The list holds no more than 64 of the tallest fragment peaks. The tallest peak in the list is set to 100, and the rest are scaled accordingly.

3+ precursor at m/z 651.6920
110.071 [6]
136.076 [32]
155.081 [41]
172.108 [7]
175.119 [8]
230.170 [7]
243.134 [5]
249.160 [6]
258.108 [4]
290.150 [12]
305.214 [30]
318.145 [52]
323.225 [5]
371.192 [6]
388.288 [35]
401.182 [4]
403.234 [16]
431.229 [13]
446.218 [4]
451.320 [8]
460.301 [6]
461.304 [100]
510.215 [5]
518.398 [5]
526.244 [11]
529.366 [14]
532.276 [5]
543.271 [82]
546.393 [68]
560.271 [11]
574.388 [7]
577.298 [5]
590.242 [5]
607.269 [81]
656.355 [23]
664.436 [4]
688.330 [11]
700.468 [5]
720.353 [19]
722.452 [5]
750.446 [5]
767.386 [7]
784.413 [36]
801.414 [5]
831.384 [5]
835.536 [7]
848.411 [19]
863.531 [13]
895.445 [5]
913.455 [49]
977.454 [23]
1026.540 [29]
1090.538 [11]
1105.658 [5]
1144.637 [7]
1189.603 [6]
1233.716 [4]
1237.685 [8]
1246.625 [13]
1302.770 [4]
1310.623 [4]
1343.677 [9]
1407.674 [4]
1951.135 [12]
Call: LK[TMTpro]PGYLEQLPGM[Oxidation]MR
Probability correct: 0.50
Other possibilities: LK[TMTpro]PGYLEQLPGMM[Oxidation]R (confidence 0.45)
Same sequence; the site is what is uncertain.
Neutral mass: 1952.054 Da
Peaks accounted for, assuming the first: imm. Y = 136.076 | y1 = 175.119 | tag ion = 305.214 | int PGY = 318.145 | int LEQ = 371.192 | int PGYL = 431.229 | y4-CH4SO = 446.218 | y4 = 510.215 | a2 = 518.398 | b2-NH3 = 529.366 | y5-CH4SO = 543.271 | b2 = 546.393 | int PGYLE = 560.271 | y5-NH3 = 590.242 | y5 = 607.269 | y6-CH4SO = 656.355 | int PGYLEQ = 688.330 | b4 = 700.468 | y6 = 720.353 | int K[TMTpro]PGY = 750.446 | y7-CH4SO = 784.413 | y7-NH3 = 831.384 | a5 = 835.536 | y7 = 848.411 | b5 = 863.531 | y8-CH4SO = 913.455 | y8 = 977.454 | y9-CH4SO = 1026.540 | y9 = 1090.538 | b7 = 1105.658 | y10-CH4SO = 1189.603 | b8 = 1233.716 | y11-CH4SO = 1246.625 | y11 = 1310.623 | y12-CH4SO = 1343.677 | y12 = 1407.674

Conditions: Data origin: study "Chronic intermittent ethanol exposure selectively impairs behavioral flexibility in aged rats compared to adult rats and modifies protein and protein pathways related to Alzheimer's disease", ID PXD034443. Sample organism: Rattus norvegicus. Recorded for this sample: material: hippocampus; time: young adult (8 weeks old at start); tmt mix: ethanol gavage and water gavage rats; fraction: 7. The proteins were cleaved with trypsin. For these measurements the instrument was Q Exactive HF.